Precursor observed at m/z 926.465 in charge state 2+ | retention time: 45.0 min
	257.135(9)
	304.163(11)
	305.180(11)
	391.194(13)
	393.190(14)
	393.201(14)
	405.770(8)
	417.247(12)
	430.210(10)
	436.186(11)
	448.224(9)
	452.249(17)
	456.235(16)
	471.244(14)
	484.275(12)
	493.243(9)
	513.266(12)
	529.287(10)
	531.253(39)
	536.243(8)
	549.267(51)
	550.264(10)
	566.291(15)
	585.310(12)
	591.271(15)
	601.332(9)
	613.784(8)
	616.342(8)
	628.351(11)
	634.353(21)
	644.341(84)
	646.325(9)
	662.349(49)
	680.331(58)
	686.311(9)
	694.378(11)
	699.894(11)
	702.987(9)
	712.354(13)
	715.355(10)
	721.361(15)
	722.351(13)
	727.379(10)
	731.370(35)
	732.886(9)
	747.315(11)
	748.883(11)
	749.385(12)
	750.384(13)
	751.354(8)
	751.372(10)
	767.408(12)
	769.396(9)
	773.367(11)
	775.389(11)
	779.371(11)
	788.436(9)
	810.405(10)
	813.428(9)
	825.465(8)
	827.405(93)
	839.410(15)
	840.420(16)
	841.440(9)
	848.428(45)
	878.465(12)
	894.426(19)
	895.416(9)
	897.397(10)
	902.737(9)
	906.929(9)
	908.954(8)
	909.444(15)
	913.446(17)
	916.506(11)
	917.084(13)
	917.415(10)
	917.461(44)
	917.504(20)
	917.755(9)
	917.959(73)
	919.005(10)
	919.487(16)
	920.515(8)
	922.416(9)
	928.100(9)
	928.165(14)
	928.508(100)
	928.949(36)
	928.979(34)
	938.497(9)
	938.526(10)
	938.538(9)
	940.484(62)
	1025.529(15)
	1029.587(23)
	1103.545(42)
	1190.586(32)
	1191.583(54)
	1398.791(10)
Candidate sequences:
- GVFSGTLSYLFNNFSAK [0.99]
Calculated mass: 1850.9203 Da | Explained intensity: 46%
Peak labels:
m/z 827.41: y7
m/z 644.34: b7-H2O
m/z 917.96: precursor-NH3^2
m/z 940.48: y8
m/z 680.33: y6
m/z 549.27: b6
m/z 662.35: b7
m/z 848.43: y15^2
m/z 917.46: precursor-H2O^2
m/z 1103.55: y9
m/z 531.25: b6-H2O
m/z 731.37: y13^2
m/z 1190.59: y10
m/z 634.35: a7
m/z 894.43: b9-H2O
m/z 452.25: y4
m/z 839.41: y15-H2O^2
m/z 1025.53: b10
m/z 566.29: y5
m/z 391.19: b4
m/z 749.39: b8
m/z 304.16: b3
m/z 305.18: y3
m/z 430.21: b5-H2O
m/z 448.22: b5

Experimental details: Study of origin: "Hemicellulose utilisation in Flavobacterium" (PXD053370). Species: Flavobacterium sp. F52. Peptides were generated by digestion with trypsin. Mass spectrometer: Orbitrap Fusion.